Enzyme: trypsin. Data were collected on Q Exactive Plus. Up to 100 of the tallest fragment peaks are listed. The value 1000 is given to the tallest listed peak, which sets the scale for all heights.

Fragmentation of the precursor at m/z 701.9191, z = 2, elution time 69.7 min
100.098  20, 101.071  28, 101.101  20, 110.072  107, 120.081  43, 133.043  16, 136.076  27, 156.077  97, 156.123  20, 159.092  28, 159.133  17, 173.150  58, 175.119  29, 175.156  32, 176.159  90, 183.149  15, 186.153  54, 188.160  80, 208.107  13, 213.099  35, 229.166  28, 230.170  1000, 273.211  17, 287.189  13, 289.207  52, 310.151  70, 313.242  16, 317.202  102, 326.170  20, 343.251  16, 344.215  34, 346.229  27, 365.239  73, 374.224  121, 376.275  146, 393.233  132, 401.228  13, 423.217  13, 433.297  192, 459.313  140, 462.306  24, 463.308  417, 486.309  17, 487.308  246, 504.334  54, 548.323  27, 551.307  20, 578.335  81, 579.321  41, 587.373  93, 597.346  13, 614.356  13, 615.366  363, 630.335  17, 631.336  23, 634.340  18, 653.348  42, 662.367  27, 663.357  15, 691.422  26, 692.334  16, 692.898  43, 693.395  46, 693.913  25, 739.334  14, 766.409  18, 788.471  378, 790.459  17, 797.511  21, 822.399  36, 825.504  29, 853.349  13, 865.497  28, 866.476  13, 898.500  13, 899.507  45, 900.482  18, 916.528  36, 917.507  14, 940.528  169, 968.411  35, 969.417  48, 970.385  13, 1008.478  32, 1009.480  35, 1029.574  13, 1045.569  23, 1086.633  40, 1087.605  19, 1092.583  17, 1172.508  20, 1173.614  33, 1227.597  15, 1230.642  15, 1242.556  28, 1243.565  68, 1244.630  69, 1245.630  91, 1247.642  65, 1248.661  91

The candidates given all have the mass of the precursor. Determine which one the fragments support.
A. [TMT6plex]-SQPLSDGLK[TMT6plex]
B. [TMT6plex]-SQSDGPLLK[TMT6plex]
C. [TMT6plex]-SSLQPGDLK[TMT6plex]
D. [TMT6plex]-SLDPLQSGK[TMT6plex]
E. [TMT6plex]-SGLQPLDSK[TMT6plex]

Choice E, [TMT6plex]-SGLQPLDSK[TMT6plex]. The b and y ion matches total 3 for A, 3 for B, 3 for C, 4 for D and 13 for E.

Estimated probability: 0.99
Annotation:
101.071 immonium Q
230.170 whole tag
289.207 a1
317.202 b1
326.170 internal-PLD
346.229 a2
374.224 b2
376.275 y1
459.313 a3
463.308 y2
487.308 b3
578.335 y3
587.373 a4
615.366 b4
691.422 y4
788.471 y5
797.511 a6
825.504 b6
899.507 y6-NH3
916.528 y6
940.528 b7
1086.633 y8